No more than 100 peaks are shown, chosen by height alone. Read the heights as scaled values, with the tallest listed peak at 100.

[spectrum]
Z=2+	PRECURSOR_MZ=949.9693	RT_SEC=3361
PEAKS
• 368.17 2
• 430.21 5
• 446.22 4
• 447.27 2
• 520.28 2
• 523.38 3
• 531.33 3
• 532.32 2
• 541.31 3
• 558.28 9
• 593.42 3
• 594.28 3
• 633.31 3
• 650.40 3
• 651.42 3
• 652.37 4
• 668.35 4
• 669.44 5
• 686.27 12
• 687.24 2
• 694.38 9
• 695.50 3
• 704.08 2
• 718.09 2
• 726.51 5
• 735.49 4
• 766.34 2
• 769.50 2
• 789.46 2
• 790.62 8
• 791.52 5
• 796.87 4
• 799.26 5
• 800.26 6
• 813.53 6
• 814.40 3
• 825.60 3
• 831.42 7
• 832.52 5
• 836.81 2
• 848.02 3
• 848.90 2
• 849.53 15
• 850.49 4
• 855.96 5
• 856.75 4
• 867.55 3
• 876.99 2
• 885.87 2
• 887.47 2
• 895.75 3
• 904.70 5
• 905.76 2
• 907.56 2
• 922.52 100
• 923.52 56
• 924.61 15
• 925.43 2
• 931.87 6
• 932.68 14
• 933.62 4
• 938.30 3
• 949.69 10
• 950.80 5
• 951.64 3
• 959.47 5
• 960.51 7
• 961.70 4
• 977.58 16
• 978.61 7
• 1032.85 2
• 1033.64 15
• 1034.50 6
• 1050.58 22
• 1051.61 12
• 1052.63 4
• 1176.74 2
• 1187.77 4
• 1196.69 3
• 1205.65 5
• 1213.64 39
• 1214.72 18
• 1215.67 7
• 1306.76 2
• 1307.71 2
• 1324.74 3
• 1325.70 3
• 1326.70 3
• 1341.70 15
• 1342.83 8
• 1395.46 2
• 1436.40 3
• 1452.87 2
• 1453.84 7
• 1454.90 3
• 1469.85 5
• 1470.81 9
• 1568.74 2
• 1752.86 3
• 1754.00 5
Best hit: STLQQQYQPMTFDAIK
Estimated probability: 99%
Share of listed intensity explained: 66%
Bonds covered: 12 of 15
Peak annotations:
  446.22 y4
  593.42 y5
  694.38 y6
  825.60 y7
  922.52 y8
  1050.58 y9
  1213.64 y10
  1341.70 y11
  1469.85 y12
  855.96 y14²⁺
  430.21 b4
  558.28 b5
  686.27 b6
  849.53 b7
  977.58 b8
  1205.65 b10
  1306.76 b11
  1453.84 b12
  1568.74 b13
  1752.86 b15
  1033.64 y9-NH3
  1196.69 y10-NH3
  1324.74 y11-NH3
  541.31 b5-NH3
  668.35 b6-H2O
  669.44 b6-NH3
  831.42 b7-H2O
  959.47 b8-H2O
  960.51 b8-NH3
  687.24 b6 M+1
  695.50 y6 M+1
  850.49 b7 M+1
  923.52 y8 M+1
  961.70 b8-NH3 M+1
  978.61 b8 M+1
  1034.50 y9-NH3 M+1
  1051.61 y9 M+1
  1214.72 y10 M+1
  1325.70 y11-NH3 M+1
  1342.83 y11 M+1
  1454.90 b12 M+1

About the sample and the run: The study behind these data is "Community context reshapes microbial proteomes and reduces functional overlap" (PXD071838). Digestion: trypsin. Fragmentation was carried out by CID. MS2 resolution: low (0.5 m/z tolerance).